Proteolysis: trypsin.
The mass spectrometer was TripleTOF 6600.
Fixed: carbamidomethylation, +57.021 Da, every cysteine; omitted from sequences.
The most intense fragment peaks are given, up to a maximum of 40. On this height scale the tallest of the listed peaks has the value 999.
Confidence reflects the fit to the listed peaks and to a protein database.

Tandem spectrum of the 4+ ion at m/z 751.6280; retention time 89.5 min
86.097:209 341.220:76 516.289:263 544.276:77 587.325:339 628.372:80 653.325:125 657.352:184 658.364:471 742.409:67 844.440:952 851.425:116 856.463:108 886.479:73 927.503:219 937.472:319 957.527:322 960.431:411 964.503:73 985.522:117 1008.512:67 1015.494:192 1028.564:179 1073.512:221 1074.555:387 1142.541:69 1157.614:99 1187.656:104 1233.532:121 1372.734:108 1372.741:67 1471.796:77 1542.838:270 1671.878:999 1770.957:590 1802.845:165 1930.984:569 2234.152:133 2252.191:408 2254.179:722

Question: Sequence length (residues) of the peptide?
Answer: Peptide length = 27 residues.

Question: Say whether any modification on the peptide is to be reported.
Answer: No, none.

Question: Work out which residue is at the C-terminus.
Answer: Arginine, written R.

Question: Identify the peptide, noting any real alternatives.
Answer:
* KEAAQETSDLCVEAVNALFANNPDLKR: 0.99

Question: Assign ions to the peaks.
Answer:
m/z 86.097: imm. L/I
m/z 628.372: y5
m/z 742.409: y6
m/z 856.463: y7
m/z 927.503: y8
m/z 960.431: b9
m/z 1073.512: b10
m/z 1074.555: y9
m/z 1187.656: y10
m/z 1233.532: b11
m/z 1372.734: y12
m/z 1471.796: y13
m/z 1542.838: y14
m/z 1671.878: y15
m/z 1770.957: y16
m/z 1930.984: y17
Another precursor seems to contribute: VLMEALWAAGANVR (2+, m/z 750.90): y5 516.289, b5 544.276, y6 587.325, y7 658.364, y8 844.440, y9 957.527, b9 985.522, y10 1028.564